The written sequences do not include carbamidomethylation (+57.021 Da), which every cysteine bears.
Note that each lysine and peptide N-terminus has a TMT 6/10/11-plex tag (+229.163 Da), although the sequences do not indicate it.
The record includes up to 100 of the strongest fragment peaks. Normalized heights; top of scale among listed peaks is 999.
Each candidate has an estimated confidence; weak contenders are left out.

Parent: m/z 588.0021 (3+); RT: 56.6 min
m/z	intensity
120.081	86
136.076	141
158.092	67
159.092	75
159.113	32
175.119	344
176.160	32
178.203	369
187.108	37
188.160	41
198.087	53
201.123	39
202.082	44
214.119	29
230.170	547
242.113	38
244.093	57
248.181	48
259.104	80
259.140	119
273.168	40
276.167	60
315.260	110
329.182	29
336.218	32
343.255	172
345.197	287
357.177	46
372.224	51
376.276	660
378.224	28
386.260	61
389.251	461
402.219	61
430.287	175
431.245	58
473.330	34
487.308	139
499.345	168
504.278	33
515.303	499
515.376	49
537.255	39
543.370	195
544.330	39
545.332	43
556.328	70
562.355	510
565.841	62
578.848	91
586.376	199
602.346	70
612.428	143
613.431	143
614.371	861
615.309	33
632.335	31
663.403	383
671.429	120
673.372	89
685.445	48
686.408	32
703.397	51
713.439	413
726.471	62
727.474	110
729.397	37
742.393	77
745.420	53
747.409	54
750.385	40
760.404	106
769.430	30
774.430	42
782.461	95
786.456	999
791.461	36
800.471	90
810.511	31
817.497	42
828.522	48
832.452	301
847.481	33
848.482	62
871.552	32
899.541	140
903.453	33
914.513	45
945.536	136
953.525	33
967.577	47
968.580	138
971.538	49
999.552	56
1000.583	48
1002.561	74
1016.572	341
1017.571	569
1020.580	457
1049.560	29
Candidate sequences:
#1 N[Deamidated]GLVVSNGQTWK | very high
Mods: deamidation on N1
Elemental formula: C73[13C]8H130N18[15N]2O23
Theoretical neutral mass: 1760.9827 Da
Mass error: +1.0 ppm
Matched intensity: 39%
Bonds covered: 11 of 11
From protein: Cytochrome P450 2J5 (Cyp2j5, O54749)
Location: 124-135
Organism: Mus musculus
Observed mass: 1760.984 Da
Order taken from the database: none
Fragment matches: 614.37 b4; 376.28 y1; 230.17 whole tag; 562.36 y2; 515.30 b3; 713.44 b5; 663.40 y3; 345.20 b1; 586.38 a4; 487.31 a3; 782.46 b6-H2O; 800.47 b6; 259.10 int SNG; 159.09 immonium W; 848.48 y5; 402.22 b2; 971.54 b8; 685.45 a5; 914.51 b7; 545.33 y2-NH3; 774.43 y4-NH3; 273.17 y2-NH3²⁺; 791.46 y4; 953.53 b8-H2O; 1049.56 y7

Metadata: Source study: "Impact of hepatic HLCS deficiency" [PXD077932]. Species of origin: Mus musculus. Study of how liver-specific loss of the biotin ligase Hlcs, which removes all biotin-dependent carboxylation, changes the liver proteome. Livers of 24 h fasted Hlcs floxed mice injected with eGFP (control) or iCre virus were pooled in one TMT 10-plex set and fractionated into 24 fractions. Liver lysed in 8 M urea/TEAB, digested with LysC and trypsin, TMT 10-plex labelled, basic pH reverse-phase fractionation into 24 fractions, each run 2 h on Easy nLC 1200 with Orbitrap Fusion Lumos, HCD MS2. Cleavage enzyme: trypsin. The spectra come from Orbitrap Fusion Lumos, and fragmentation was by HCD.